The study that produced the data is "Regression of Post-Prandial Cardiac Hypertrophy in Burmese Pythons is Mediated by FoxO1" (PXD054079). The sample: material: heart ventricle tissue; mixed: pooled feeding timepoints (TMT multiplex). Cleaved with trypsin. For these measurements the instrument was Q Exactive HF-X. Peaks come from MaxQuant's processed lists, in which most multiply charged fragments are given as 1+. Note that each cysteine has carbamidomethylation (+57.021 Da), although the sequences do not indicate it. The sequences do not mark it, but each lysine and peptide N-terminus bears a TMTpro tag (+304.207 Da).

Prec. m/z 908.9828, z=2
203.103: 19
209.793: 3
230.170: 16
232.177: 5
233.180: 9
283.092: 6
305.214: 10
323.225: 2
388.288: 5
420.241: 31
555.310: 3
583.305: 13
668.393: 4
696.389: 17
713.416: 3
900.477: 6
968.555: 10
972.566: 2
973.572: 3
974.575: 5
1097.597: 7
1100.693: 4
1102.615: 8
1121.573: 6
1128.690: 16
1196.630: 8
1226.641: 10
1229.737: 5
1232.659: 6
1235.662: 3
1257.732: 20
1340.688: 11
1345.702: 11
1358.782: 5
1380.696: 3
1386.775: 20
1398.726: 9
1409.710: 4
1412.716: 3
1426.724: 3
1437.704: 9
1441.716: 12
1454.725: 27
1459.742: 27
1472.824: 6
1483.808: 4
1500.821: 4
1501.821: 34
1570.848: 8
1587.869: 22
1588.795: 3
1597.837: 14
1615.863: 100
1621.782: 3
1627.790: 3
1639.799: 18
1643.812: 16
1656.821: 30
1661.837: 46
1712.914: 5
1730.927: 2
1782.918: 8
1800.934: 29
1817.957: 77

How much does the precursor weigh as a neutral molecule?
From (m/z − 1.00728) × 2 we get 1815.951 Da.

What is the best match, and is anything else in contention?
DYLKEENNPS (confident)

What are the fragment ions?
203.103 (y2+), 305.214 (tag ion), 420.241 (b1+), 555.310 (a2+), 583.305 (b2+), 668.393 (a3+), 696.389 (b3+), 900.477 (precursor-NH3++), 1100.693 (a4+), 1121.573 (y7+), 1128.690 (b4+), 1229.737 (a5+), 1257.732 (b5+), 1358.782 (a6+), 1380.696 (y9-NH3+), 1386.775 (b6+), 1472.824 (a7+), 1500.821 (b7+), 1597.837 (b8-NH3+)

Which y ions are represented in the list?
y2 and y7.

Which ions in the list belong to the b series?
b1, b2, b3, b4, b5, b6 and b7.

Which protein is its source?
Small ribosomal subunit protein mS40 (MRPS18B, A0A9F2R9H2), residues 240 to 249.

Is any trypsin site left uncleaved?
The peptide has 1, after K4.